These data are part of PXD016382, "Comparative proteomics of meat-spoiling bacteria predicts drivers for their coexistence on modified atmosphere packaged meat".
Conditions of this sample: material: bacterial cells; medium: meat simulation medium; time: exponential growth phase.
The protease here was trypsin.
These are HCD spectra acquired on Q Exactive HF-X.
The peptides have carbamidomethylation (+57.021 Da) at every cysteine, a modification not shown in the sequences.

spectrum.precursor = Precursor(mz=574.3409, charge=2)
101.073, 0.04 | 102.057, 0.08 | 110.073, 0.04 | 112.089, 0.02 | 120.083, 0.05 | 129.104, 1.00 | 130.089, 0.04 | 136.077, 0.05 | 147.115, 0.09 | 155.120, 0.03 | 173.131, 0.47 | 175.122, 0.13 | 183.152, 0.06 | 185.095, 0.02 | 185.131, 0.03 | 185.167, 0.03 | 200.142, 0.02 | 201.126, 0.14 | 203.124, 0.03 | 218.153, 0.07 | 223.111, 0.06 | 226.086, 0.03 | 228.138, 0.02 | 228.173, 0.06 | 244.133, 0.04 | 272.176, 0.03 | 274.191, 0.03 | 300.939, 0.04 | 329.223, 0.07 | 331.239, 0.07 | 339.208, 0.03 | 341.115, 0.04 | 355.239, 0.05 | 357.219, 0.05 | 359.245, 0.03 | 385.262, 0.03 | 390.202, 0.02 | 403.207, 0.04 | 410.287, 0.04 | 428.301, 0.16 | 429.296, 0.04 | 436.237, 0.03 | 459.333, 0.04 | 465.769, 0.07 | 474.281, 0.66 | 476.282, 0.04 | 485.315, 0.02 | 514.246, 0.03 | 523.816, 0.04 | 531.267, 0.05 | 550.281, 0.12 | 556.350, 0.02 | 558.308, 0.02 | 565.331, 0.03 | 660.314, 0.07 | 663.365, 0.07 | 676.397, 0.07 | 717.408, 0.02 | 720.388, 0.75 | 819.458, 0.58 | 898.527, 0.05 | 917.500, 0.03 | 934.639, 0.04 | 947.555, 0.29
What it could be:
#1 TVKVGINGFGR - 99%
Mods: none | Chemical formula: C51H86N16O14 | Calculated monoisotopic mass: 1146.6509 Da | Precursor mass error: +14.2 ppm | Intensity explained: 56% | Bonds covered: 8 of 10 | Measured neutral mass: 1146.667 Da
Labelled peaks: y7+ at 720.388; y9++ at 474.281; y8+ at 819.458; a2+ at 173.131; y9+ at 947.555; b2+ at 201.126; y1+ at 175.122; y5+ at 550.281; y6+ at 663.365; b3+ at 329.223; y9-NH3++ at 465.769; internal-VK at 228.173; immonium F at 120.083; b9-H2O+ at 898.527; y10++ at 523.816; y4+ at 436.237; precursor-H2O++ at 565.331; immonium R-NH3 at 112.089; internal-IN at 228.138; internal-IN-CO at 200.142; b5+ at 485.315